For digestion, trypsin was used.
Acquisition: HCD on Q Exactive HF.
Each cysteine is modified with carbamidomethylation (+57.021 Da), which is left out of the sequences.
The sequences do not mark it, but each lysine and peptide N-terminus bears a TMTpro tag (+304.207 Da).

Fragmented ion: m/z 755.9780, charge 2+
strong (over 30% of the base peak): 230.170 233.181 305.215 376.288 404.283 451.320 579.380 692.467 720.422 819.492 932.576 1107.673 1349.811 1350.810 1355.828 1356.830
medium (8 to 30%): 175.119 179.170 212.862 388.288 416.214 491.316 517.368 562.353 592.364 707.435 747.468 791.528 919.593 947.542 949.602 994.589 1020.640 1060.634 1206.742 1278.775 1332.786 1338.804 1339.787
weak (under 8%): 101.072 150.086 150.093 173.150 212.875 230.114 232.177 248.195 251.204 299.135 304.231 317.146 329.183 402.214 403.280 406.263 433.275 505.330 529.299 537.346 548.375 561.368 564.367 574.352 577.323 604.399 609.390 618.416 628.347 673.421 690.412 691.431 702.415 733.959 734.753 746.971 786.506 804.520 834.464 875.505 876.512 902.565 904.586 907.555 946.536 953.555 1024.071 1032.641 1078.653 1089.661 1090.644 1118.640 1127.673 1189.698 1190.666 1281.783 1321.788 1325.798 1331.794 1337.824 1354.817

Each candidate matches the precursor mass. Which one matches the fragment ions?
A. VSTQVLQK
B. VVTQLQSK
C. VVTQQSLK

A, peptide VSTQVLQK. Matched b and y ions by option: 14 for A, 6 for B and 7 for C.

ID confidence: secure, 99%
Matched peaks: immonium Q (101.072), internal-TQ (230.114), internal-STQ-H2O (299.135), intact tag (305.215), internal-STQ (317.146), internal-TQV (329.183), a1 (376.288), b1 (404.283), internal-STQV (416.214), y1 (451.320), b2 (491.316), y2-H2O (561.368), y2-NH3 (562.353), a3 (564.367), b3-H2O (574.352), y2 (579.380), b3 (592.364), y3 (692.467), b4-H2O (702.415), b4 (720.422), p-H2O 2+ (746.971), p-NH3 2+ (747.468), y4 (791.528), b5 (819.492), y5-NH3 (902.565), a6 (904.586), y5 (919.593), b6 (932.576), y6 (1020.640), a7 (1032.641), b7 (1060.634), y7-H2O (1089.661), y7-NH3 (1090.644), y7 (1107.673)